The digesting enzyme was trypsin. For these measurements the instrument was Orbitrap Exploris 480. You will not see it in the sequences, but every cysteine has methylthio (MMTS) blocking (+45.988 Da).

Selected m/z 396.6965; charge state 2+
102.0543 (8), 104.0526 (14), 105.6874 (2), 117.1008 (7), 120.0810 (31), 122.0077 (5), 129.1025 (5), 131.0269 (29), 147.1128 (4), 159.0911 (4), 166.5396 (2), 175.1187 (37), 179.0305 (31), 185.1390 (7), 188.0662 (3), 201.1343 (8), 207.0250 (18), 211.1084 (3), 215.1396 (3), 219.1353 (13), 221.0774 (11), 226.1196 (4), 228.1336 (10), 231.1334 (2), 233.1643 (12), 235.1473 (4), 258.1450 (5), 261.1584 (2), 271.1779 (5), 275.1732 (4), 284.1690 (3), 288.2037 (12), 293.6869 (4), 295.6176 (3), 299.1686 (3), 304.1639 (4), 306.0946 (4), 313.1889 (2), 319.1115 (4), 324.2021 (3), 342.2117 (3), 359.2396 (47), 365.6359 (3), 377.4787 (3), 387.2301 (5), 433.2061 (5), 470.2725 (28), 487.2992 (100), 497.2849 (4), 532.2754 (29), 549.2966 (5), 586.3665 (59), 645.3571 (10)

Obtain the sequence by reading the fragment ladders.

Neutral precursor mass: 791.378 Da, from m/z 396.6965 at charge 2+.

y-ion series, C-terminus onward, starting at 19.018 (water plus a proton):
y1 175.1187: +156.1009 = R
y2 288.2037: +113.0850 = L/I
y3 359.2396: +71.0359 = A
y4 487.2992: +128.0596 = Q
y5 586.3665: +99.0673 = V
Between the last y ion and the whole peptide (MH+): 206.02 = tentatively C(+45.99) + G, order unknown

Reading the b ions from the N-terminus, with a proton (1.007) as the start:
b2 207.0250: +206.0177 = tentatively C(+45.99) + G, order unknown
b3 306.0946: +99.0696 = V

What the steps support is (206.0177 Da)VQALR; they leave the rest open. Each L may be isoleucine.

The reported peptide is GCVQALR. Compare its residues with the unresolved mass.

GC[Methylthio] weighs 206.018, for the gap of 206.0177.
Peptide mass: 791.378 Da (calculated).

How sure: 99%
Annotated peaks:
* 175.1187 = y1
* 288.2037 = y2
* 359.2396 = y3
* 487.2992 = y4
* 586.3665 = y5
* 293.6869 = y5²⁺
* 207.0250 = b2
* 306.0946 = b3
* 271.1779 = y2-NH3
* 342.2117 = y3-NH3
* 470.2725 = y4-NH3
* 179.0305 = a2
* 228.1336 = int. VQ
* 299.1686 = int. VQA
* 313.1889 = int. QAL